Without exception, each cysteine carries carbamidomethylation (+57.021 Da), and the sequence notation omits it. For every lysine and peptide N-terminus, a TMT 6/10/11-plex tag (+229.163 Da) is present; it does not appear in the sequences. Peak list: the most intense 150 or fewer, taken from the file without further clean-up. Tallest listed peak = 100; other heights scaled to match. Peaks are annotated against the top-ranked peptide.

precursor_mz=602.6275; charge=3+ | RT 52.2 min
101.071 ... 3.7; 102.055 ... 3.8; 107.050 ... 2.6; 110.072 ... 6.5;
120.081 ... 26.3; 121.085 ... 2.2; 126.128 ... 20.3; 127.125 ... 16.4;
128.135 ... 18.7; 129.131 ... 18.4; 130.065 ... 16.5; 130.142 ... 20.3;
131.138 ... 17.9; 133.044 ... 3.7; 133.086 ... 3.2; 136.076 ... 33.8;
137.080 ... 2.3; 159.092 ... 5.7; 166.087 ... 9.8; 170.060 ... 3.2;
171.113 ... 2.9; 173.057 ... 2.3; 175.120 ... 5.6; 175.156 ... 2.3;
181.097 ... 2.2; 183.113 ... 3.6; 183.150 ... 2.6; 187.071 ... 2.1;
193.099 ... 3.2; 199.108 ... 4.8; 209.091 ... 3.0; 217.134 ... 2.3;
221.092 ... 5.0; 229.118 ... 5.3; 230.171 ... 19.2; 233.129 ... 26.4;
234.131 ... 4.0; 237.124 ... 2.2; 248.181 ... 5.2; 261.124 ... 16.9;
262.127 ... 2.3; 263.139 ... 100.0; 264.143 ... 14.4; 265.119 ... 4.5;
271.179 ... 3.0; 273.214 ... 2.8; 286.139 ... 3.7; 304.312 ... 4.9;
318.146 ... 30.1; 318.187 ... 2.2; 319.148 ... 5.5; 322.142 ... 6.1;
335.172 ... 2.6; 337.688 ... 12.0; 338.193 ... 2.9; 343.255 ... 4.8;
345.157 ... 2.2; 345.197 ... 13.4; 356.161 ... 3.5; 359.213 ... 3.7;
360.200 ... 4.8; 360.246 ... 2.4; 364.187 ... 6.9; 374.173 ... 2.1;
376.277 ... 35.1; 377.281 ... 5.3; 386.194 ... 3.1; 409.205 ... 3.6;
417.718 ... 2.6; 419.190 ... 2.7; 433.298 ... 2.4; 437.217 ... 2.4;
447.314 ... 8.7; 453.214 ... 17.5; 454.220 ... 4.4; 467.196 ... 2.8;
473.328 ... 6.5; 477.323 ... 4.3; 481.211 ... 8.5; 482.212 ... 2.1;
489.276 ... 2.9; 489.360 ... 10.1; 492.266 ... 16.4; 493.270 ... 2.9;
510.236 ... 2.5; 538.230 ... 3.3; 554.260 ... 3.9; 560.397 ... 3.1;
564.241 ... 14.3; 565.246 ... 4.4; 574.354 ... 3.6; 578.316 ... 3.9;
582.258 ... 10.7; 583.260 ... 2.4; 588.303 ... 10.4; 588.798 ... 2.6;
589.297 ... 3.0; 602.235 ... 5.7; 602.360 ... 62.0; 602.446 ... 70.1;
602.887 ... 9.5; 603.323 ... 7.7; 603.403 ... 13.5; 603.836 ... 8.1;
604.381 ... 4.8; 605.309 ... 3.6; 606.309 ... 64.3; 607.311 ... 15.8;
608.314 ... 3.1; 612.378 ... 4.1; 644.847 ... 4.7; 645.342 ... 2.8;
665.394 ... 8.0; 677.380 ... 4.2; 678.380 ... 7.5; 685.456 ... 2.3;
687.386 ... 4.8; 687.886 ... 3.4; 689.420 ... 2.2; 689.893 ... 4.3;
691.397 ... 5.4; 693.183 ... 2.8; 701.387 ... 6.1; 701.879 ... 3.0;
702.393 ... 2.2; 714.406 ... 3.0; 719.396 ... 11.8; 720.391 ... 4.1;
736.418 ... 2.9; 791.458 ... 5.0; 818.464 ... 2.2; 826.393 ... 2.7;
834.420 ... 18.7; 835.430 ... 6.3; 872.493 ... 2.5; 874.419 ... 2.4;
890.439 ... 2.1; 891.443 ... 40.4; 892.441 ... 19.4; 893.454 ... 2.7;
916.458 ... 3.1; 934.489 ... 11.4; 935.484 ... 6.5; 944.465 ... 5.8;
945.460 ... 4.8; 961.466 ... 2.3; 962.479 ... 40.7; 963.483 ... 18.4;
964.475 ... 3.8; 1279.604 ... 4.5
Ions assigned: 166.087 y1; 263.139 y2; 364.187 y3; 345.197 b1; 492.266 b2; 606.309 b3; 719.396 b4; 834.420 b5; 891.443 b6; 962.479 b7; 588.303 b3-H2O; 701.387 b4-H2O; 874.419 b6-NH3; 944.465 b7-H2O; 578.316 a3; 691.397 a4; 934.489 a7; 171.113 int TP-CO; 173.057 int DG; 181.097 int TP-H2O; 193.099 int YG-CO; 199.108 int TP; 221.092 int YG; 229.118 int LD; 233.129 int PY-CO; 237.124 int YT-CO; 261.124 int PY; 265.119 int YT; 286.139 int LDG; 318.146 int PYG; 322.142 int GYT; 419.190 int GYTP; 481.211 int PYGY; 582.258 int PYGYT; 120.081 F immonium; 136.076 Y immonium; 230.171 cleaved tag; 126.128 tag reporter; 127.125 tag reporter; 128.135 tag reporter; 129.131 tag reporter; 130.142 tag reporter; 131.138 tag reporter; 121.085 F immonium 13C; 137.080 Y immonium 13C; 234.131 int PY-CO 13C; 262.127 int PY 13C; 264.143 y2 13C; 319.148 int PYG 13C; 482.212 int PYGY 13C; 493.270 b2 13C; 583.260 int PYGYT 13C; 607.311 b3 13C; 608.314 b3 13C2; 702.393 b4-H2O 13C; 835.430 b5 13C; 892.441 b6 13C; 935.484 a7 13C; 963.483 b7 13C
Match: DFNLDGAPYGYTPF, probability 99%
Monoisotopic mass: 1804.8511 Da; Share of listed intensity explained: 59%; Bond coverage: 10 of 13; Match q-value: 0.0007; Measured neutral mass: 1804.861 Da; Cleavage: one end was not made by the enzyme; Order not fixed by the main ion series: P8-Y11

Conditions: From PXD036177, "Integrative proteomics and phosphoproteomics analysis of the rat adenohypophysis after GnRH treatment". Biological source: Rattus norvegicus. Experimental condition: material: adenohypophysis; multiplexed conditions: negative control and GnRH (gonadorelin) treated. Proteolysis was carried out with trypsin. Fragment spectra were generated by HCD and measured on Q Exactive HF.